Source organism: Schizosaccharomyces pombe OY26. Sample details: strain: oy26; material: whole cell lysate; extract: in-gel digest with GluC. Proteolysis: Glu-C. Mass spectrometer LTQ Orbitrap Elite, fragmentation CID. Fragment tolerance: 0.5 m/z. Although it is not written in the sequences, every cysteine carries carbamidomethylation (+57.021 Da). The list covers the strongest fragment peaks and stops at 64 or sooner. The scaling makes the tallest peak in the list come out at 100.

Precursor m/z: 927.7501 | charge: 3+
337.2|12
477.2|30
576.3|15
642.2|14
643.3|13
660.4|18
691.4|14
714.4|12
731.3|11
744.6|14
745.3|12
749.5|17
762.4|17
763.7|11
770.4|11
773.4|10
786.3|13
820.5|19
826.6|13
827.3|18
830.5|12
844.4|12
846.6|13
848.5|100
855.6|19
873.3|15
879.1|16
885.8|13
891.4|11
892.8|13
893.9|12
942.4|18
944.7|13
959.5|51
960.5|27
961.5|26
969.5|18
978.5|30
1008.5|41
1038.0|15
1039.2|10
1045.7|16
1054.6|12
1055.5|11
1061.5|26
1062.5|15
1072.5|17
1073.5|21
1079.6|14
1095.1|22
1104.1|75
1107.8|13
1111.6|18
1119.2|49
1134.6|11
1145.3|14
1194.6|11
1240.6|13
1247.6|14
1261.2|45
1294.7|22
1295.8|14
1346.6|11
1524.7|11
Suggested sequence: [Acetyl]-MENKDALDIGKDDTNTSEADVSKNE
ID confidence: near certain, 98%
Not ruled out: none
Intensity explained: 42%; From protein: tRNA (guanine(9)-N1)-methyltransferase (trm10, O14214); Organism: Schizosaccharomyces pombe; Precursor neutral mass: 2780.228 Da
Fragment assignments: 477.2: y4 | 576.3: y5 | 691.4: y6 | 762.4: y7 | 891.4: y8 | 978.5: y9 | 1079.6: y10 | 1294.7: y12 | 1524.7: y14 | 855.6: y16++ | 969.5: y18++ | 1119.2: y21++ | 660.4: b5 | 731.3: b6 | 844.4: b7 | 959.5: b8 | 1072.5: b9 | 744.6: b13++ | 879.1: b24+++ | 846.6: y16-H2O++ | 642.2: b5-H2O | 714.4: b6-NH3 | 942.4: b8-NH3 | 1054.6: b9-H2O | 1061.5: y20++ or y10-H2O | 960.5: b8 isotope | 1295.8: y12 isotope